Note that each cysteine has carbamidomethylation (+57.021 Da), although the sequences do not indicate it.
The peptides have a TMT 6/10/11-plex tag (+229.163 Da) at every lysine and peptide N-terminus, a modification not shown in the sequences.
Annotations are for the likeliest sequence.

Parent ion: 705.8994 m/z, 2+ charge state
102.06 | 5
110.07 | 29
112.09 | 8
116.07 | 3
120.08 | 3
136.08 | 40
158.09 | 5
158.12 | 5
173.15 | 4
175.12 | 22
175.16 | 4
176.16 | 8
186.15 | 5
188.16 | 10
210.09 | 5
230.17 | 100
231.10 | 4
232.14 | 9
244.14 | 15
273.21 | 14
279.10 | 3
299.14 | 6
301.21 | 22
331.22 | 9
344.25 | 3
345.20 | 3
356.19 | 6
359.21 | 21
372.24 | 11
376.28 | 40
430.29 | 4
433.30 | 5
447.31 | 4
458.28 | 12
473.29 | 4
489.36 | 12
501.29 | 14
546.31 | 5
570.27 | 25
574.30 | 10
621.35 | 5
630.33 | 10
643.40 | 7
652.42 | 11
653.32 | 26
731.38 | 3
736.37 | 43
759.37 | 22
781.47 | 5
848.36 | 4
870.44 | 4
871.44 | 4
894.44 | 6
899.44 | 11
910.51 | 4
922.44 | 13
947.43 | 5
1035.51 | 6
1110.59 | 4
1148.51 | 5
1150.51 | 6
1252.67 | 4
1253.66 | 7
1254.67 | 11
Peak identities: imm. E 102.06, imm. Y 136.08, tag ion 230.17, a1 273.21, b1 301.21, a2 344.25, b2 372.24, y1 376.28, a3 473.29, y2 489.36, b3 501.29, b4 630.33, y3 652.42, a5 731.38, b5 759.37, y4 781.47, a6 894.44, y5 910.51, b6 922.44, b7 1035.51, y7 1110.59
Putative IDs:
#1 AAQ(+0.98)EEYIK	very high
Mods: deamidation on Q3
Elemental formula: C58[13C]8H105N11[15N]2O20
Share of listed intensity explained: 47%
Bond coverage: 7 of 7
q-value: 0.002
Observed mass: 1409.784 Da
Order taken from the database: none

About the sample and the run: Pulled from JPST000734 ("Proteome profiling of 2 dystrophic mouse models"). Species: Mus musculus. Sample conditions: strain: C57BL/6 background; material: tibialis anterior muscle; health: mixed: healthy and Duchenne muscular dystrophy models; multiplexed genotypes: wild type, mdx, mdx52 (3 mice each); fraction: IEF fraction 37. The enzyme used for digestion was trypsin. Peptides were fragmented with HCD and the spectra were recorded on Q Exactive.